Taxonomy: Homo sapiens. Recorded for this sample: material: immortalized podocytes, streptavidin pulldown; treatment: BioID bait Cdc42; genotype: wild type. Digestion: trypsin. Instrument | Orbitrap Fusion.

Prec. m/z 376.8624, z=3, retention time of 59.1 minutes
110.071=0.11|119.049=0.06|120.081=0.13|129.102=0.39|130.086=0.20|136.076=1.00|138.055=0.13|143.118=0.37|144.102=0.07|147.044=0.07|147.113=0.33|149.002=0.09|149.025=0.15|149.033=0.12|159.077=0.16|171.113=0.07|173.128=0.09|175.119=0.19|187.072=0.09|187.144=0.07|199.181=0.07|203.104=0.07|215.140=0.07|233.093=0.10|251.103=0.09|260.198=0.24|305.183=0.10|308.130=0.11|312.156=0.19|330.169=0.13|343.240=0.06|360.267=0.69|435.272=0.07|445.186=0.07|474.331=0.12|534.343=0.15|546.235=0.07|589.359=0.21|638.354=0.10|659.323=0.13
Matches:
#1 AVDALLTHC(cm)K - 0.99
Precursor error: +0.8 ppm | Intensity explained: 30% | Bonds covered: 6 of 9 | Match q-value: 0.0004 | Protein match: Ribosomal L1 domain-containing protein 1 (RSL1D1, O76021) | Residues: 39-48 | Taxon: Homo sapiens | Stretches of unproven order: A1-V2, D3-L5
Identified fragments:
- y1, 147.113
- y2, 308.130
- y3, 445.186
- y4, 546.235
- y5, 659.323
- y5^2, 330.169
- b2, 171.113
- y1-H2O, 129.102
- y1-NH3, 130.086
- a2, 143.118
- imm. H, 110.071